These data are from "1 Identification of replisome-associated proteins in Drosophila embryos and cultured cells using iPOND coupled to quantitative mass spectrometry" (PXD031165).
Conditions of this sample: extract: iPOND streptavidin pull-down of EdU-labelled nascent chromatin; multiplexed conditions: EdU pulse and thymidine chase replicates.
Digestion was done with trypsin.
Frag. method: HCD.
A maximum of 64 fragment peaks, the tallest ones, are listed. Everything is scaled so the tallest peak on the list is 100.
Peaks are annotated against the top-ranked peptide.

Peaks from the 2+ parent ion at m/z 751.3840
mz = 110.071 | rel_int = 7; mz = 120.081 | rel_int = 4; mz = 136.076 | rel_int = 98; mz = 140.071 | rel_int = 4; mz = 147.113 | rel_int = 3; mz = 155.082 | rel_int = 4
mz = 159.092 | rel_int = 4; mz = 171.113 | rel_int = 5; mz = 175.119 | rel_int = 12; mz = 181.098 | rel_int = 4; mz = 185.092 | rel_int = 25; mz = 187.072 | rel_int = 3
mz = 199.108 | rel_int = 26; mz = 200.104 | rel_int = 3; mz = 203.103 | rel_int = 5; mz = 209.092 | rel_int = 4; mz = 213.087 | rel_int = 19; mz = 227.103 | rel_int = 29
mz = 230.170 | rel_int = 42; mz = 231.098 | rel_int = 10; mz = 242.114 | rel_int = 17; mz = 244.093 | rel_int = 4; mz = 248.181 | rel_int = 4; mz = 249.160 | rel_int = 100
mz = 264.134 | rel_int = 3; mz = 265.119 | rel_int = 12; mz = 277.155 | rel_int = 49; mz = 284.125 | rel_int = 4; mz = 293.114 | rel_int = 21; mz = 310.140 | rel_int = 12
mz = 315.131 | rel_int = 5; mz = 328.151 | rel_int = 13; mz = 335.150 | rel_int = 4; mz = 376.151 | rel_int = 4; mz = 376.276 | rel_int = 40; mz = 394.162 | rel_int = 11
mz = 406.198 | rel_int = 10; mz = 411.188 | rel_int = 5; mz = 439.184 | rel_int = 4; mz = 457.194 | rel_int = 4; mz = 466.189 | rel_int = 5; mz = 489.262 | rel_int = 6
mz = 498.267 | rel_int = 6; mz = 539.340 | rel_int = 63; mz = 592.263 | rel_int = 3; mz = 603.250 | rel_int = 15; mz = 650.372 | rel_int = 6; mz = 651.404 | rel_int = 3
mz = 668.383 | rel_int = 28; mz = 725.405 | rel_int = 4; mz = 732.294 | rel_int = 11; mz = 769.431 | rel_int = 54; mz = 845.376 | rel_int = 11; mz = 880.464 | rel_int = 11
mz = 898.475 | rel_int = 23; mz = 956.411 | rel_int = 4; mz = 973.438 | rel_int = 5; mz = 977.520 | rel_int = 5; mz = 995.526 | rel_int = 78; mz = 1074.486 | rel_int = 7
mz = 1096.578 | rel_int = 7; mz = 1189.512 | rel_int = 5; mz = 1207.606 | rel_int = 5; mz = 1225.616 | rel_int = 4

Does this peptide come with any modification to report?
Yes, namely a TMT 6/10/11-plex tag on K10.

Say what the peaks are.
376.276 → y1 +K[TMT6plex]
539.340 → y2 +Y
668.383 → y3 +E
769.431 → y4 +T
898.475 → y5 +E
995.526 → y6 +P
498.267 → y6 2+
1096.578 → y7 +T
1225.616 → y8 +E
277.155 → b2 +IY
406.198 → b3 +E
650.372 → y3-H2O
880.464 → y5-H2O
977.520 → y6-H2O
489.262 → y6-H2O 2+
1207.606 → y8-H2O
249.160 → a2
171.113 → TP-CO internal
181.098 → TP-H2O internal
199.108 → TP internal
203.103 → ET-CO internal
209.092 → PE-H2O internal
213.087 → ET-H2O internal
227.103 → PE internal
231.098 → ET internal
265.119 → YE-CO internal
293.114 → YE internal
310.140 → ETP-H2O internal
328.151 → ETP internal
376.151 → YET-H2O internal
394.162 → YET internal
457.194 → ETPE internal
136.076 → Imm-Y
230.170 → intact tag

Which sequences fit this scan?
IYETPETEYK[TMT6plex] (99%)

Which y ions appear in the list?
y1, y2, y3, y4, y5, y6, y7 and y8.

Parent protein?
Small ribosomal subunit protein uS3 (RpS3, Q06559), residues 220 to 229; it is shared, with other genes numbering 1.

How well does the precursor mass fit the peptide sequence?
m/z (calc) = 751.3848; error = -1.1 ppm.

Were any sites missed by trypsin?
The peptide contains none.